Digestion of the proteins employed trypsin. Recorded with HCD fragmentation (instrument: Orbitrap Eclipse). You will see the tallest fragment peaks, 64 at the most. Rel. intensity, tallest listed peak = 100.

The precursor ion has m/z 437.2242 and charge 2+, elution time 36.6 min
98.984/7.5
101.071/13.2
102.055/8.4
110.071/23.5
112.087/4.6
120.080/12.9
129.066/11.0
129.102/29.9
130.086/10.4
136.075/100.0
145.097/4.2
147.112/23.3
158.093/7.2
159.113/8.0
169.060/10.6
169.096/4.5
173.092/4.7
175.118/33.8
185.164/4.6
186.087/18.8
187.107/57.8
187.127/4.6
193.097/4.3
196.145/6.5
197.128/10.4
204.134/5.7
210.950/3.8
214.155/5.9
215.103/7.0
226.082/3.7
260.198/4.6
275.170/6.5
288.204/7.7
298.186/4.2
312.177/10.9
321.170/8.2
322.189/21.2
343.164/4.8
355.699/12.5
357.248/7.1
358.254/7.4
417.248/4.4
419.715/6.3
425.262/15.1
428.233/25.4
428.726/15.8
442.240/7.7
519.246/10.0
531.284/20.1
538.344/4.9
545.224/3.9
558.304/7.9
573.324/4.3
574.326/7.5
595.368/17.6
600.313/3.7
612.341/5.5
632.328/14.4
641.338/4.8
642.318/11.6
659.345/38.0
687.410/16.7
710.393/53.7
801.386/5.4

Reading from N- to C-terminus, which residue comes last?
R, arginine.

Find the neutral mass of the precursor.
By the relation M = (m/z − 1.00728) × 2, M is 872.434 Da.

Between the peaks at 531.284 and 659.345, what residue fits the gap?
A difference of 128.061 is observed; it matches glutamine (Q), residue mass 128.059.

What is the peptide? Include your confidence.
  DVQNELR | 0.99

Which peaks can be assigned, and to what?
187.107: a(2)+; 659.345: y(5)+; 175.118: y(1)+; 531.284: y(4)+; 101.071: immonium Q; 642.318: y(5)-NH3+; 102.055: immonium E; 321.170: y(5)-H2O++; 288.204: y(2)+; 158.093: y(1)-NH3+; 215.103: b(2)+; 343.164: b(3)+; 641.338: y(5)-H2O+; 112.087: immonium R-NH3; 417.248: y(3)+

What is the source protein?
Structural maintenance of chromosomes protein (Smc2, A0A9J7JAN7), residues 683 to 689.

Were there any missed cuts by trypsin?
There are none.